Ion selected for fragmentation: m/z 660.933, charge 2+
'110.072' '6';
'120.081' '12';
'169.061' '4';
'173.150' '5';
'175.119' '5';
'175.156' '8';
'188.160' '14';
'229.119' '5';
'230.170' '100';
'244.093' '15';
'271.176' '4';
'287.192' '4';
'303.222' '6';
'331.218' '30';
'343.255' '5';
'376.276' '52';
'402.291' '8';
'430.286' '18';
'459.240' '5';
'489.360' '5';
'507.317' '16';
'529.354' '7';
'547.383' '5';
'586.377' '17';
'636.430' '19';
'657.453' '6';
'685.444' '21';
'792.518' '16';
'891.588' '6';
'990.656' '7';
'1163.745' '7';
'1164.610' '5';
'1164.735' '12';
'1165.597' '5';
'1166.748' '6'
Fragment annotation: y1 at 376.28, y2 at 489.36, y3 at 636.43, y5 at 792.52, y6 at 891.59, y7 at 990.66, b1 at 331.22, b2 at 430.29, b3 at 529.35, b4 at 586.38, b5 at 685.44, a1 at 303.22, a2 at 402.29, a5 at 657.45, immonium F at 120.08, tag ion at 230.17
Peptide call: [TMT6plex]-TVVGVFLK[TMT6plex] [0.99]
Formula: C58[13C]8H111N11[15N]2O14; Calculated mass: 1319.8583 Da; Backbone bonds with an ion: 7 of 7; Species: Danio rerio; Order not shown by the fragments: none

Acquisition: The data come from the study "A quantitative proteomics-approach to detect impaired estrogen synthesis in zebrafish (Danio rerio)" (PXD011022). The sample analysed here came from Danio rerio. Sample conditions: material: testis; time: 21 days exposure. Proteins were proteolysed with trypsin. Measurements were performed with Q Exactive as the instrument.